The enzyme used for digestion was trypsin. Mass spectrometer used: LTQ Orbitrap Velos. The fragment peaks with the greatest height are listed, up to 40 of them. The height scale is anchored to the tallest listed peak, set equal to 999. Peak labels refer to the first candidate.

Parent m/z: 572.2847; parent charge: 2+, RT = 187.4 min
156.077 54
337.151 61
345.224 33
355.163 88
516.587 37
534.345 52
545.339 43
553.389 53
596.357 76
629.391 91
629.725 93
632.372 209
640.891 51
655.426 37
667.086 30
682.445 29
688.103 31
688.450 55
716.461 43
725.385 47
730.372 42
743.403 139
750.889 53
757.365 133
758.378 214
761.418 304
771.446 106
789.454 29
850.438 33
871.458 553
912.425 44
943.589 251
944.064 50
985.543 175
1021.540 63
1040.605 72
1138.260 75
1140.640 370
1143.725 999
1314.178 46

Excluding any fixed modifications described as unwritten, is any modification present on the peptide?
Yes, as follows: cyclisation to pyroglutamate on the N-terminus.

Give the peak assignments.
{"345.224": "y_3", "545.339": "y_5", "632.372": "y_6", "743.403": "y_7-H2O", "761.418": "y_7", "912.425": "b_9"}

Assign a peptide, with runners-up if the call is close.
[-17.0265]-QDGVESTVLGR (prob. 0.99)

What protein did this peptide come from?
EF-hand domain-containing protein (LOC112292695, A0A7I4F4W7), residues 18 to 28.

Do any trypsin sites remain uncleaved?
None.